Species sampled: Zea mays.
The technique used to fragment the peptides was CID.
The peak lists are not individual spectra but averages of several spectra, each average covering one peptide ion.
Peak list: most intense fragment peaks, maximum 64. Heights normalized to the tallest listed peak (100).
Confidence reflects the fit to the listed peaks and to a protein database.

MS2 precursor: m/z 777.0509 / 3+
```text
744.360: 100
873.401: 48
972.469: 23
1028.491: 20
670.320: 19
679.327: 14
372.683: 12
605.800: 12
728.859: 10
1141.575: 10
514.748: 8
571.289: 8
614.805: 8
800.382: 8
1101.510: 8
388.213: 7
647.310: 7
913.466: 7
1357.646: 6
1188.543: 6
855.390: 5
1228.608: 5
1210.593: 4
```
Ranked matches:
#1 VFSSHLELDLSEVEPC(cam)VSGPK (very strong, 99%)
Modifications: carbamidomethylation on C16; Residues the ladder does not order: V1-E7, C16-V17, S18-K21
Fragment annotation:
372.68: y7²⁺
388.21: y4
514.75: b9²⁺
571.29: b10²⁺
605.80: b11-H2O²⁺
614.81: b11²⁺
647.31: y6
670.32: b12-H2O²⁺
679.33: b12²⁺
728.86: b13²⁺
744.36: y7
800.38: b7
855.39: y8-H2O
873.40: y8
913.47: b8
972.47: y9
1028.49: b9
1101.51: y10
1141.58: b10
1188.54: y11
1210.59: b11-H2O
1228.61: b11
1357.65: b12